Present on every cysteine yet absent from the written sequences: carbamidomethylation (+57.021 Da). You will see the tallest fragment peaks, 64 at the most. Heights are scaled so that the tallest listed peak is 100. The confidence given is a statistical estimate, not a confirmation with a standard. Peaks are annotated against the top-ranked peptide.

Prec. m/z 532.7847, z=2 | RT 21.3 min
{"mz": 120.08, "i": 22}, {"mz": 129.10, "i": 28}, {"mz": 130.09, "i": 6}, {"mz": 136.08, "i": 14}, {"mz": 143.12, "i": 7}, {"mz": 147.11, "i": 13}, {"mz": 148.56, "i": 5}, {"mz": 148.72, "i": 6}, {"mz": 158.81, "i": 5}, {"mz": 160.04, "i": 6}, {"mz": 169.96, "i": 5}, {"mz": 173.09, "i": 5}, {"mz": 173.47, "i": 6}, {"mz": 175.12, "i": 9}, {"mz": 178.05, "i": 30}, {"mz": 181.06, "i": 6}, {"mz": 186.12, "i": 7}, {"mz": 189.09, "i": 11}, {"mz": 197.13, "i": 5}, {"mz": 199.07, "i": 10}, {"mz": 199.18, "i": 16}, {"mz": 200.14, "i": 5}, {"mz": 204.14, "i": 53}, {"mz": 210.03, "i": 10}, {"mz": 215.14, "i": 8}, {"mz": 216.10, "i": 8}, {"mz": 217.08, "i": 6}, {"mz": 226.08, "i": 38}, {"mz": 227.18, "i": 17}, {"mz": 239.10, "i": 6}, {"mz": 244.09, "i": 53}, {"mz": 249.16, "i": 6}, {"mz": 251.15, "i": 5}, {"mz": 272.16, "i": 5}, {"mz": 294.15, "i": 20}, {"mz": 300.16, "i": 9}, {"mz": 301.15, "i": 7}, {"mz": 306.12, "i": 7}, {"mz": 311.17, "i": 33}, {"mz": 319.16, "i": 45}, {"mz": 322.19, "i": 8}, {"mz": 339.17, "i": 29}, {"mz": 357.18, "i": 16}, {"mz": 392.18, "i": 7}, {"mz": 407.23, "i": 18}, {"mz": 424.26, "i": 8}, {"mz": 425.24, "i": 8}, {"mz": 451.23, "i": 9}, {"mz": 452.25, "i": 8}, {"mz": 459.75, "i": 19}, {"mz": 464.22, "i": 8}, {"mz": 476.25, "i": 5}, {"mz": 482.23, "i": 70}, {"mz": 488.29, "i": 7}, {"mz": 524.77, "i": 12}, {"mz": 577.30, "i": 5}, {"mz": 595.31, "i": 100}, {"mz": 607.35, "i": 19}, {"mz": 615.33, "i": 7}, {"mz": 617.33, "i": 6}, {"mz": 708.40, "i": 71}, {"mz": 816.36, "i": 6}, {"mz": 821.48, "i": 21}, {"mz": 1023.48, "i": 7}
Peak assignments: y1+ +K at 147.11, y2+ +G at 204.14, y3+ +D at 319.16, y4+ +Y at 482.23, y5+ +I at 595.31, y6+ +I at 708.40, y7+ +I at 821.48, b2+ +EN at 244.09, b3+ +I at 357.18, y1-H2O+ at 129.10, y1-NH3+ at 130.09, y2-H2O+ at 186.12, y3-H2O+ at 301.15, y4-H2O+ at 464.22, y5-H2O+ at 577.30, b2-H2O+ at 226.08, b3-H2O+ at 339.17, b4-H2O+ at 452.25, a2+ at 216.10, int(II-CO) at 199.18, int(II) at 227.18, int(IYD) at 392.18, imm. Y at 136.08
Possible peptides:
* ENIIIYDGK 0.99
Mass error: -0.1 ppm; Backbone bonds with an ion: 7 of 8; Source protein: Translation initiation factor IF-2 (infB, Q1Q1G5); Location: 684-692; Protein's organism: Kuenenia stuttgartiensis; Residues the ladder does not order: E1-N2

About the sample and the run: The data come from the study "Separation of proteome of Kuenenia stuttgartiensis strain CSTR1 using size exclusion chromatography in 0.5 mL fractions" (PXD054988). This one is from Candidatus Kuenenia stuttgartensis. Sample conditions: run type: fraction series; strain: CSTR1; material: cell extract; extract: size exclusion fraction F18 (0.5 mL); fraction: F18. Protein cleavage by trypsin. MS/MS on Orbitrap Fusion, fragmentation by HCD.